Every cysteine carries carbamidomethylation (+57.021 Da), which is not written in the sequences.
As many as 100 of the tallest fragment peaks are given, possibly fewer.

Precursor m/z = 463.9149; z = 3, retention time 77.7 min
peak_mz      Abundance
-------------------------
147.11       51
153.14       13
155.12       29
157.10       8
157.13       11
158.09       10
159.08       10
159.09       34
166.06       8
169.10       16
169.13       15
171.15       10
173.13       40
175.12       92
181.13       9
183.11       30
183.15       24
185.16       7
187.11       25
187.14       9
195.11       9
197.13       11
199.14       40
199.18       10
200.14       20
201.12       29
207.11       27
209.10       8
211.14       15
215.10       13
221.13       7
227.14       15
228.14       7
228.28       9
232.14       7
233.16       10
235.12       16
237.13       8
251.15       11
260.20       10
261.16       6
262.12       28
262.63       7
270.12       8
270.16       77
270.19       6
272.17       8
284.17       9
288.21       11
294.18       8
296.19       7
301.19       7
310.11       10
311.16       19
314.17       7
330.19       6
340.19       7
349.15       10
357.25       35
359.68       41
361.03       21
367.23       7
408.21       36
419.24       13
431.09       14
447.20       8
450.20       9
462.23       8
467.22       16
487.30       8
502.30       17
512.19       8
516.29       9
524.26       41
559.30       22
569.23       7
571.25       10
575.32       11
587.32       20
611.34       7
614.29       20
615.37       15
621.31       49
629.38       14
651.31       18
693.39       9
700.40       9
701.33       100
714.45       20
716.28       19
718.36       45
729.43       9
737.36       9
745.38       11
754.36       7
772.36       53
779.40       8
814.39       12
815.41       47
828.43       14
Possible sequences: {"LSFNLPPPPHDR": 0.99}
PTMs: none; Molecular formula: C64H96N18O17; Calculated mass: 1388.7201 Da; Error: +2.0 ppm; Cleavages seen: 7 of 11; Order taken from the database: L1-S2, F3-N4, P9-D11
Fragment annotation: y1-NH3 = 158.09, a2 = 173.13, y1 = 175.12, b2-H2O = 183.11, b2 = 201.12, y4++ = 262.63, y5++ = 311.16, internal SFN = 349.15, y6++ = 359.68, y7++ = 408.21, internal PPHD = 447.20, b4 = 462.23, y4 = 524.26, b5 = 575.32, y5 = 621.31, y6-NH3 = 701.33, y6 = 718.36, y7 = 815.41

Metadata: The sample comes from Bombyx mori. Recorded for this sample: material: whole animal; time: egg, freshly laid (white); stage: egg. Cleaved with trypsin. Precursors were fragmented using HCD; instrument: Orbitrap Exploris 480.